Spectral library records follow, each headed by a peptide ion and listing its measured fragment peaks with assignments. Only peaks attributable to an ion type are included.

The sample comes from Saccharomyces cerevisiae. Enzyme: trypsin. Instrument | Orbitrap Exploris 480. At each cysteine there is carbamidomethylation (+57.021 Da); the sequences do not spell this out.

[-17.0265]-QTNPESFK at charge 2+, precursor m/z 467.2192
102.055 ... 3 E immonium; 120.081 ... 8 F immonium; 129.102 ... 29 y1-H2O; 130.087 ... 13 y1-NH3; 147.113 ... 29 y1; 185.092 ... 21 a2; 195.077 ... 17 b2-H2O; 199.107 ... 11 internal PE-CO; 213.088 ... 9 b2; 227.103 ... 14 internal PE;
294.181 ... 18 y2; 295.153 ... 7 y5-H2O(2+); 296.125 ... 5 internal PES-H2O; 304.159 ... 50 y5(2+); 309.119 ... 18 b3-H2O; 314.137 ... 16 internal PES; 327.129 ... 7 b3; 381.213 ... 42 y3; 492.247 ... 10 y4-H2O; 510.259 ... 19 y4;
589.295 ... 6 y5-H2O; 607.308 ... 100 y5; 721.357 ... 5 y6
Match confidence: almost certain, 99%